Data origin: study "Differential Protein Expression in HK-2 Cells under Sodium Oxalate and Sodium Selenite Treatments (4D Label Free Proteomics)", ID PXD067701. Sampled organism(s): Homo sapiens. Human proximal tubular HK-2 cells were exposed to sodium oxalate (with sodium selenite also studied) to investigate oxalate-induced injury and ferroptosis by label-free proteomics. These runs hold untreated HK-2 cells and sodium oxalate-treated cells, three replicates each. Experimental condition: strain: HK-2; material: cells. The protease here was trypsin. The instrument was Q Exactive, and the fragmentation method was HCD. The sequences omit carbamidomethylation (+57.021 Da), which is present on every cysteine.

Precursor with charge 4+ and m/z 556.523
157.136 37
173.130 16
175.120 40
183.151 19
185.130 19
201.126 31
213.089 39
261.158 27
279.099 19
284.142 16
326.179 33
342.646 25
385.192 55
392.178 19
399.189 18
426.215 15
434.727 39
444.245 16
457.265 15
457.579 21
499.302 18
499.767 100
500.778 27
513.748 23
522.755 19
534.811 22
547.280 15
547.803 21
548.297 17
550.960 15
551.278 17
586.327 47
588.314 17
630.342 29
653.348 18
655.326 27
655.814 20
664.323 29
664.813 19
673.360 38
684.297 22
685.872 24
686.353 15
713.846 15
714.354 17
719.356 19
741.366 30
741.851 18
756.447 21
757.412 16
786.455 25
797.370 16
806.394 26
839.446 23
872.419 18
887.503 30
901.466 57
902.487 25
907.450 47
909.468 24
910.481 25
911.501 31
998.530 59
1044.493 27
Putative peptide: HGMKDDIVPWHTSMQVADR
Probability correct: 90%
Competing matches: nothing close
Explained intensity: 24%; Backbone bonds with an ion: 9 of 18; Protein: Palmitoyl-protein thioesterase ABHD10, mitochondrial (ABHD10, Q9NUJ1); Position in protein: 245-263; Cleavage: one end was not made by the enzyme; Residues whose order the peaks leave open: H1-D6, P9-W10, Q15-D18
Fragment assignments:
157.136 37 (n/a)
173.130 16 (n/a)
175.120 40 (y_1)
183.151 19 (n/a)
185.130 19 (n/a)
201.126 31 (n/a)
213.089 39 (n/a)
261.158 27 (n/a)
279.099 19 (n/a)
284.142 16 (n/a)
326.179 33 (n/a)
342.646 25 (b_6²⁺)
385.192 55 (n/a)
392.178 19 (n/a)
399.189 18 (b_7²⁺)
426.215 15 (n/a)
434.727 39 (n/a)
444.245 16 (n/a)
457.265 15 (n/a)
457.579 21 (n/a)
499.302 18 (n/a)
499.767 100 (n/a)
500.778 27 (n/a)
513.748 23 (y_9-H2O²⁺)
522.755 19 (y_9²⁺)
534.811 22 (n/a)
547.280 15 (n/a)
547.803 21 (n/a)
548.297 17 (n/a)
550.960 15 (n/a)
551.278 17 (n/a)
586.327 47 (n/a)
588.314 17 (y_5)
630.342 29 (n/a)
653.348 18 (n/a)
655.326 27 (y_11-H2O²⁺)
655.814 20 (y_11-NH3²⁺)
664.323 29 (y_11²⁺)
664.813 19 (n/a)
673.360 38 (n/a)
684.297 22 (b_6)
685.872 24 (n/a)
686.353 15 (n/a)
713.846 15 (y_12²⁺)
714.354 17 (y_12²⁺ M+1)
719.356 19 (y_6)
741.366 30 (n/a)
741.851 18 (n/a)
756.447 21 (n/a)
757.412 16 (n/a)
786.455 25 (n/a)
797.370 16 (b_7)
806.394 26 (y_7)
839.446 23 (n/a)
872.419 18 (n/a)
887.503 30 (n/a)
901.466 57 (n/a)
902.487 25 (n/a)
907.450 47 (y_8)
909.468 24 (n/a)
910.481 25 (n/a)
911.501 31 (n/a)
998.530 59 (n/a)
1044.493 27 (y_9)